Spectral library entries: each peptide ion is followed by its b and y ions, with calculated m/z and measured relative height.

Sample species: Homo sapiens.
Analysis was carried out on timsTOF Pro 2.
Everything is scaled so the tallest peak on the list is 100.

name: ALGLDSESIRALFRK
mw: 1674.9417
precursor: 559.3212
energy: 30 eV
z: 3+
mass/charge INTENSITY Ion
242.150 12 b3+
355.234 10 b4+
470.261 27 b5+
495.814 19 y8++
560.335 21 y9++
603.851 22 y10++
661.365 33 y11++
717.907 17 y12++
746.418 100 y13++
802.960 15 y14++

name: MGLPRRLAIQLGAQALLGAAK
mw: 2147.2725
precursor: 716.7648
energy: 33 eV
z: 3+
mass/charge INTENSITY Ion
627.382 15 y13++
653.892 63 b12++
711.408 100 b6+
753.440 79 b14++
824.492 61 b7+
842.509 79 y9+
845.501 79 b16++
899.531 40 y10+
902.043 80 b17++
930.554 56 b18++
966.072 92 b19++
1001.591 67 b20++

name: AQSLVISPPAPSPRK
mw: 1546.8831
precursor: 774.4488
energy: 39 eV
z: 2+
mass/charge INTENSITY Ion
400.219 77 b4+
499.287 100 b5+
584.352 32 y5+
612.372 83 b6+
655.389 85 y6+
699.404 74 b7+
752.441 66 y7+
796.456 54 b8+
849.494 80 y8+
936.526 63 y9+
964.546 49 b10+
1049.610 63 y10+
1261.763 73 y12+

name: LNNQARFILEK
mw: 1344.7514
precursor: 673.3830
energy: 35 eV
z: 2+
mass/charge INTENSITY Ion
228.134 40 b2+
276.155 46 y2+
389.239 100 y3+
470.236 31 b4+
502.324 7 y4+
541.273 23 b5+
649.392 46 y5+
697.374 34 b6+
805.493 17 y6+
844.442 22 b7+
876.530 23 y7+
957.526 52 b8+
1004.589 30 y8+
1070.611 35 b9+
1118.632 21 y9+
1199.653 35 b10+

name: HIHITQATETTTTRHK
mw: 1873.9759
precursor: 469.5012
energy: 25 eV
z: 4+
mass/charge INTENSITY Ion
251.150 43 b2+
301.674 86 b5++
388.209 41 b3+
501.293 22 b4+
516.267 56 b9++
541.320 40 y4+
573.299 100 y10++
617.315 53 b11++
637.328 73 y11++
642.368 73 y5+
687.852 53 y12++
730.399 48 b6+
743.416 65 y6+
801.437 30 b7+
844.464 60 y7+

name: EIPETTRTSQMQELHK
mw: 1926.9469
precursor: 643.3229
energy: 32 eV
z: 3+
mass/charge INTENSITY Ion
243.134 46 b2+
397.256 39 y3+
457.232 21 y7++
500.748 56 y8++
526.298 12 y4+
654.357 30 y5+
679.846 38 y11++
730.370 40 y12++
785.397 21 y6+
794.891 46 y13++
822.898 26 b14++
843.417 100 y14++
913.456 29 y7+
1015.505 17 b9+
1402.663 21 b12+

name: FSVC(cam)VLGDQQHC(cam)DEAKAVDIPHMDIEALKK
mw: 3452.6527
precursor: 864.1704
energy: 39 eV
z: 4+
mass/charge INTENSITY Ion
235.108 50 b2+
275.208 46 y2+
334.176 72 b3+
459.329 40 y4+
494.207 74 b4+
591.321 84 y10++
593.275 55 b5+
647.863 18 y11++
701.456 54 y6+
706.359 13 b6+
716.311 5 b12++
878.408 33 b8+
889.995 43 y16++
947.523 100 y8+
973.430 28 b17++
1006.466 42 b9+
1012.030 63 y18++
1080.478 48 b19++
1084.582 16 y9+
1160.575 62 y20++
1181.635 39 y10+
1294.719 42 y11+
1409.746 33 y12+
1431.200 50 y25++
1480.734 31 y26++

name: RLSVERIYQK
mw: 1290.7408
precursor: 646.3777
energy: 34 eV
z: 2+
mass/charge INTENSITY Ion
275.171 41 y2+
456.293 72 b4+
551.319 50 y4+
585.336 77 b5+
707.420 83 y5+
741.437 100 b6+
1017.584 74 b8+
1022.563 37 y8+
1135.647 50 y9+
1145.643 25 b9+

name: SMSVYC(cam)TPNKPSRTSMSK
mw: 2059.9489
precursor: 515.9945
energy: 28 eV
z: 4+
mass/charge INTENSITY Ion
306.112 65 b3+
365.185 43 y3+
553.265 63 y5+
568.298 21 y10++
616.824 100 y11++
667.348 58 y12++
709.366 50 y6+
747.364 59 y13++
796.398 43 y7+
828.895 45 y14++
893.451 16 y8+
1021.546 50 y9+
1333.689 49 y12+

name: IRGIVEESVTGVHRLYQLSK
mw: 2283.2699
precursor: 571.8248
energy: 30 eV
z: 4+
mass/charge INTENSITY Ion
234.145 24 y2+
347.229 15 y3+
399.229 7 b7++
440.298 21 b4+
442.745 13 b8++
475.287 22 y4+
522.801 22 y8++
539.366 17 b5+
600.846 19 y10++
638.351 10 y5+
651.370 100 y11++
668.409 19 b6+
689.378 19 b13++
700.904 47 y12++
744.420 47 y13++
751.435 14 y6+
767.428 10 b14++
797.452 24 b7+
808.941 19 y14++
873.463 20 y15++
884.484 18 b8+
907.536 16 y7+
969.531 9 b17++
979.539 6 y17++
983.552 16 b9+
1084.600 9 b10+
1301.732 2 y11+

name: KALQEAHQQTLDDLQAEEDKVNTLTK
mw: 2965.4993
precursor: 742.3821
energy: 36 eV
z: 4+
mass/charge INTENSITY Ion
200.139 18 b2+
248.160 4 y2+
313.223 41 b3+
389.714 64 b7++
402.253 82 y7++
441.282 43 b4+
453.743 88 b8++
459.766 31 y8++
462.292 24 y4+
517.773 54 b9++
524.288 57 y9++
568.296 19 b10++
570.325 31 b5+
576.335 40 y5+
588.809 100 y10++
624.838 43 b11++
641.362 69 b6+
675.404 41 y6+
682.352 51 b12++
688.357 35 y12++
739.865 63 b13++
744.899 27 y13++
778.421 74 b7+
796.407 46 b14++
802.412 27 y14++
803.499 46 y7+
859.926 49 y15++
860.437 80 b15++
895.955 59 b16++
906.479 25 b8+
916.468 54 y16++
918.525 35 y8+
966.992 74 y17++
1024.998 40 b18++
1031.021 56 y18++
1034.538 36 b9+
1047.568 33 y9+
1095.050 32 y19++
1146.559 9 b20++
1176.611 18 y10+
1199.098 27 y21++
1247.648 36 y11+
1248.670 24 b11+
1327.649 19 y23++